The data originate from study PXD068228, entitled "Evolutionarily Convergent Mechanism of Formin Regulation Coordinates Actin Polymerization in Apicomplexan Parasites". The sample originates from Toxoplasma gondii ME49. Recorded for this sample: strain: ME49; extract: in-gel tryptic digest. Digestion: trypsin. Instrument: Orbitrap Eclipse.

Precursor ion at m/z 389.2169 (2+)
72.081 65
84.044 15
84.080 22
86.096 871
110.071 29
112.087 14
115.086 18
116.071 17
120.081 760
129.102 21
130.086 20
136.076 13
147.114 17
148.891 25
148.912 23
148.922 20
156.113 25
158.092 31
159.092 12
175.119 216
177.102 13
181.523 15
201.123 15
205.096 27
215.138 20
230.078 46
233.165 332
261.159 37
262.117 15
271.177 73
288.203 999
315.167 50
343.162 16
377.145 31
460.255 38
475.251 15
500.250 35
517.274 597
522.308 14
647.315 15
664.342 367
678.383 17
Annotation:
86.10 L/I immonium
112.09 R-NH3 immonium
120.08 F immonium
158.09 y1-NH3+
175.12 y1+
177.10 int FG-CO
205.10 int FG
230.08 int GGD
233.17 a2+
261.16 b2+
262.12 int FGG
271.18 y2-NH3+
288.20 y2+
343.16 int GGDI
377.15 int FGGD
460.26 y4+
500.25 y5-NH3+
517.27 y5+
647.32 y6-NH3+
664.34 y6+
Interpretation: LFGGDIR [99%]
Mods: none | Elemental formula: C35H56N10O10 | Matched intensity: 90% | Bonds covered: 5 of 6 | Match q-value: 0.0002